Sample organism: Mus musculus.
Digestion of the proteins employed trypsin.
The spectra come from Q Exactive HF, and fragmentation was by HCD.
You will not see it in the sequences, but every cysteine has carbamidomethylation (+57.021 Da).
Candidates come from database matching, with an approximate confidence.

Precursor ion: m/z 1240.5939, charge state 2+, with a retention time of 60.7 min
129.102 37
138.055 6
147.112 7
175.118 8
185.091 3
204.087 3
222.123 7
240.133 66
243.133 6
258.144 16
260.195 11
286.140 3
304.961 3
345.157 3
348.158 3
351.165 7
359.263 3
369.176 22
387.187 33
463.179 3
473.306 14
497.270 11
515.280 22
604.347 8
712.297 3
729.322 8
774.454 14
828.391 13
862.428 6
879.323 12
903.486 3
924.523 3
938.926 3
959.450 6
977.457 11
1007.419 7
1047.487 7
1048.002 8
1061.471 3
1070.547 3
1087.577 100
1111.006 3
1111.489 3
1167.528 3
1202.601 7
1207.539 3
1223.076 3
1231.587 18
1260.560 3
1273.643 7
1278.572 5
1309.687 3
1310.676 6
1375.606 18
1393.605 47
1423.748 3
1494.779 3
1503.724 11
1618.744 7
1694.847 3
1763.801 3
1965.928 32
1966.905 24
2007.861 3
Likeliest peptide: EKEKPSYDTEADPSEGLMNVLK [99%]
Mods: none
Elemental formula: C106H170N26O40S
Protein: Calcyclin-binding protein (Cacybp, Q9CXW3)
Location: 176-197
Taxon: Mus musculus
Measured neutral mass: 2479.173 Da
Order not shown by the fragments: E1-K2, P5-Y7, T9-E10, P13-S14, G16-L17
Peak identities: 147.112 [y1], 260.195 [y2], 359.263 [y3], 473.306 [y4], 604.347 [y5], 774.454 [y7], 903.486 [y8], 1087.577 [y10], 1202.601 [y11], 1273.643 [y12], 1503.724 [y14], 1618.744 [y15], 1965.928 [y18], 1047.487 [y19 2+], 258.144 [b2], 387.187 [b3], 515.280 [b4], 862.428 [b7], 977.457 [b8], 1207.539 [b10], 1278.572 [b11], 1393.605 [b12], 938.926 [b17 2+], 2007.861 [b18], 1061.471 [b19 2+], 1111.006 [b20 2+], 1167.528 [b21 2+], 129.102 [y1-H2O], 1070.547 [y10-NH3], 1763.801 [y16-H2O], 240.133 [b2-H2O], 369.176 [b3-H2O], 497.270 [b4-H2O], 959.450 [b8-H2O], 1260.560 [b11-H2O], 1375.606 [b12-H2O], 1231.587 [precursor-H2O 2+], 185.091 [internal PS], 345.157 [internal MNV], 463.179 [internal PSYD]